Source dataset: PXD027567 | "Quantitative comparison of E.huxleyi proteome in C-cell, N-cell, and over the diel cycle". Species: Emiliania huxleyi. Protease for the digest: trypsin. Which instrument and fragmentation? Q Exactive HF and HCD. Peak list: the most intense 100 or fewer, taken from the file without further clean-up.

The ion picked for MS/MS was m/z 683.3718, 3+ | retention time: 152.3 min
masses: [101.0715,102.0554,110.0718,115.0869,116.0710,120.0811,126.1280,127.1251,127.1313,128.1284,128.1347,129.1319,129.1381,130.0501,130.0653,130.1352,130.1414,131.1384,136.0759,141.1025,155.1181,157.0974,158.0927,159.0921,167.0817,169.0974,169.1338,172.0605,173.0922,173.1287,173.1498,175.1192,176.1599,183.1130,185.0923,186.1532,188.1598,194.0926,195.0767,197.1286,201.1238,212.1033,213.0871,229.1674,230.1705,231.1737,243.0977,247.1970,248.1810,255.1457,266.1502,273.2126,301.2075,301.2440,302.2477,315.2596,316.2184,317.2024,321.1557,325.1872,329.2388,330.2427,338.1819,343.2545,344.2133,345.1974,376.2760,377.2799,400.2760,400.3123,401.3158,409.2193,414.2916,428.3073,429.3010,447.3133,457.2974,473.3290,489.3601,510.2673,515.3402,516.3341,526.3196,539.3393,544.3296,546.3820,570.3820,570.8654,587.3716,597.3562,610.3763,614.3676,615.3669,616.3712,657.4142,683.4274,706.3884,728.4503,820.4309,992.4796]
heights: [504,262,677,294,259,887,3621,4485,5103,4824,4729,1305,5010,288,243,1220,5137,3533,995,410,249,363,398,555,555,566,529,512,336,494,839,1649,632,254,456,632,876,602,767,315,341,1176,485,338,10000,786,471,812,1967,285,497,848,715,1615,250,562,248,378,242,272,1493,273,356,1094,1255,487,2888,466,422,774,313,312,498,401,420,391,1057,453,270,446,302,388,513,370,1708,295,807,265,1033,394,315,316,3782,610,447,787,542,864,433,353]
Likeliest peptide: [TMT6plex]-LGGSAIQTVGDNPVTAYR [near certain, 99%]
Chemical formula: C86[13C]4H147N24[15N]O29
Theoretical neutral mass: 2047.0901 Da
Precursor error: +1.7 ppm
Backbone bonds with an ion: 13 of 17
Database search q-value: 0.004
Observed mass: 2047.094 Da
Ion assignments: y1 = 175.1192, y2 = 338.1819, y3 = 409.2193, y4 = 510.2673, y6 = 706.3884, y7 = 820.4309, y9 = 992.4796, b1 = 343.2545, b2 = 400.2760, b3 = 457.2974, b4 = 544.3296, b5 = 615.3669, b6 = 728.4503, y1-NH3 = 158.0927, y2-NH3 = 321.1557, b4-H2O = 526.3196, b5-H2O = 597.3562, a1 = 315.2596, a3 = 429.3010, a4 = 516.3341, a5 = 587.3716, immonium Q = 101.0715, immonium Y = 136.0759, tag ion = 230.1705, reporter = 126.1280, reporter = 127.1251, reporter = 127.1313, reporter = 128.1284, reporter = 128.1347, reporter = 129.1319, reporter = 129.1381, reporter = 130.1352, reporter = 130.1414, reporter = 131.1384, tag ion isotope = 231.1737, b5 isotope = 616.3712